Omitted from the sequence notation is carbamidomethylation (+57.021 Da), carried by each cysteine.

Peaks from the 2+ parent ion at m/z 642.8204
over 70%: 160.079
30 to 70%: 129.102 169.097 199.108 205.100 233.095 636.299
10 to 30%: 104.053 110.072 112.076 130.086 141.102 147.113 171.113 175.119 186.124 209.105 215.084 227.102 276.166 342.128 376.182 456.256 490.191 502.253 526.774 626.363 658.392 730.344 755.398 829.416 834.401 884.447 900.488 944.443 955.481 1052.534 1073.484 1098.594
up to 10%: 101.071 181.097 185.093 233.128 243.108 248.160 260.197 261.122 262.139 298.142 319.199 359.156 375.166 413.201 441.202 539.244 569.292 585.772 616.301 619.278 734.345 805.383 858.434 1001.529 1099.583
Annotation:
* 147.113 = y(1)
* 248.160 = y(2)
* 319.199 = y(3)
* 456.256 = y(4)
* 626.363 = y(6)
* 755.398 = y(7)
* 884.447 = y(8)
* 955.481 = y(9)
* 1052.534 = y(10)
* 526.774 = y(10)^2
* 233.095 = b(2)
* 129.102 = y(1)-H2O
* 130.086 = y(1)-NH3
* 215.084 = b(2)-H2O
* 205.100 = a(2)
* 298.142 = internal-PAE
* 104.053 = Imm-M
* 110.072 = Imm-H
Suggested sequence: MTPAEEGLHATK
Confidence: secure
Other possibilities: none found
Calculated mass: 1283.6180 Da
Error: +6.4 ppm
Share of listed intensity explained: 37%
Backbone bonds with an ion: 9 of 11
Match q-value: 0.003
Neutral mass: 1283.626 Da

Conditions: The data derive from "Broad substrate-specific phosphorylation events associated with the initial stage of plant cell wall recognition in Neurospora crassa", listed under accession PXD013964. Sample organism: Neurospora crassa. The sample: strain: FGSC 2489; genotype: wild type; medium: Vogel's salts, pre-grown on 2% sucrose; treatment: glucomannodextrins; dose: 2 mM; time: 2 minute. Protein digestion was performed with trypsin. Instrument: Q Exactive.